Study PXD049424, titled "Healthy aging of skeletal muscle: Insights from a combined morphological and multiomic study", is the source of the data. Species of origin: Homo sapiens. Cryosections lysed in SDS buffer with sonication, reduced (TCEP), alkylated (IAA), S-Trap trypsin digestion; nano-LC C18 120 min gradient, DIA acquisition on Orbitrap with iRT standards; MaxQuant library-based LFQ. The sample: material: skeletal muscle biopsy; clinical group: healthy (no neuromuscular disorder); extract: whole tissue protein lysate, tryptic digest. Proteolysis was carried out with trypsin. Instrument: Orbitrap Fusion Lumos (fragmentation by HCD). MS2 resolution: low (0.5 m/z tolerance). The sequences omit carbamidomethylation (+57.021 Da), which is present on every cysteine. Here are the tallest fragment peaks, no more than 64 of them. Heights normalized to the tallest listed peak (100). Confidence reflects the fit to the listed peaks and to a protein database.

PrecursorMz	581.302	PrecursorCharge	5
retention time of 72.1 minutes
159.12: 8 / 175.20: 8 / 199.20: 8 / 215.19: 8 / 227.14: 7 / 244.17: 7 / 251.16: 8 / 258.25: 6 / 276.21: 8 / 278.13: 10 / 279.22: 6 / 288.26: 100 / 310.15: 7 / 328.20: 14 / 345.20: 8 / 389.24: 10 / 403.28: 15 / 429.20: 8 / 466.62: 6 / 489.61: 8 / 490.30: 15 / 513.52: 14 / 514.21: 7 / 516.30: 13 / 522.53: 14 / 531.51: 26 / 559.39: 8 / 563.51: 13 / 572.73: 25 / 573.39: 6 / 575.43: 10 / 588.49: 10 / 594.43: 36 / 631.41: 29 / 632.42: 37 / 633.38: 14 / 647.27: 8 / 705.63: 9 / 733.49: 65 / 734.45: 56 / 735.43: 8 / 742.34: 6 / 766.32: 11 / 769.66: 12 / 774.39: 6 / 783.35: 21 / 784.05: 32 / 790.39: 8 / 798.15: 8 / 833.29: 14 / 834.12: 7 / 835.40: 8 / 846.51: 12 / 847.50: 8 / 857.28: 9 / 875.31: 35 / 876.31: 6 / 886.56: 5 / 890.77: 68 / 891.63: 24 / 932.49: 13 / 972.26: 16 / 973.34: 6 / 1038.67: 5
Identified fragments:
W immonium 159.12
y2-18 258.25
y2 276.21
y4^2 288.26
y3 389.24
y4 575.43
b6 594.43
y5 632.42
y5 isotope 633.38
b13^2 705.63
y6 733.49
y14^2 or b15^2 783.35
b16^2 833.29
y7 846.51
y7 isotope 847.50
b17^2 890.77
b18^2 972.26
b10 1038.67
Best match: GKAEAHFALIHYAGVVDYNITGWLEK
Match confidence: near certain, 99%
Modifications: none | Calculated mass: 2901.4814 Da | Explained intensity: 44% | Backbone bonds with an ion: 12 of 25 | Protein: Myosin-2 (MYH2, Q9UKX2) | Residues: 574-599 | Taxon: Homo sapiens | Observed mass: 2901.474 Da | Order taken from the database: G1-H6, F7-I10, H11-A13, G14-V16, E25-K26